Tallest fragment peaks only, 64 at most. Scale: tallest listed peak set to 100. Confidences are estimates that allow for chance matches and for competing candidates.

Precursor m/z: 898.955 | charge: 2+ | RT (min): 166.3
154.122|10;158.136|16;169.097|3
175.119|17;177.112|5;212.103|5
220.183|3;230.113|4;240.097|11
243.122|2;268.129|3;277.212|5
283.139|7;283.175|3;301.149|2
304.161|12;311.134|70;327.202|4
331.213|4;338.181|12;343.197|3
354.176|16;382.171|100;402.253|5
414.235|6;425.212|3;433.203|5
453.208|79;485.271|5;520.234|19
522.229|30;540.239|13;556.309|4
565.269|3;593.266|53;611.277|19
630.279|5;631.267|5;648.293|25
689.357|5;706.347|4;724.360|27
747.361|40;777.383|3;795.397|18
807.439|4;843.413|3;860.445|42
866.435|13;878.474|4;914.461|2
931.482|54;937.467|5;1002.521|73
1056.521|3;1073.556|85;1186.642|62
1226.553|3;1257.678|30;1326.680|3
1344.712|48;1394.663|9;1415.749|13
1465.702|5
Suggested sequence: (-17.03)-QQAAASALAAALVQSEER, 99%
Modified residues: cyclisation to pyroglutamate on the N-terminus; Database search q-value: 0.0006; Measured neutral mass: 1795.895 Da; Order not shown by the fragments: Q1-Q2
Labelled peaks: 175.119 -> y1+, 212.103 -> a2+, 230.113 -> internal AAS, 240.097 -> b2+, 283.139 -> a3+, 301.149 -> internal AAAS, 304.161 -> y2+, 311.134 -> b3+, 327.202 -> internal ALAA, 343.197 -> internal ASAL, 354.176 -> a4+, 382.171 -> b4+, 425.212 -> a5+, 433.203 -> y3+, 453.208 -> b5+, 520.234 -> y4+, 522.229 -> b6-H2O+, 540.239 -> b6+, 593.266 -> b7-H2O+, 611.277 -> b7+, 630.279 -> y5-H2O+, 631.267 -> y5-NH3+, 648.293 -> y5+, 706.347 -> b8-H2O+, 724.360 -> b8+, 747.361 -> y6+, 777.383 -> b9-H2O+, 795.397 -> b9+, 843.413 -> y7-NH3+, 860.445 -> y7+, 866.435 -> b10+, 914.461 -> y8-NH3+, 931.482 -> y8+, 937.467 -> b11+, 1002.521 -> y9+, 1056.521 -> y10-NH3+, 1073.556 -> y10+, 1186.642 -> y11+, 1257.678 -> y12+, 1344.712 -> y13+, 1415.749 -> y14+

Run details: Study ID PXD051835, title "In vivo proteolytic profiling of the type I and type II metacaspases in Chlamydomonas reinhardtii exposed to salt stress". organism=Chlamydomonas reinhardtii. The sample: material: cells; extract: N-terminal peptides enriched by strong cation exchange; mix: wild type (light label) and metacaspase mutant (heavy label). The sample was digested using trypsin. Instrument: Q Exactive HF, HCD.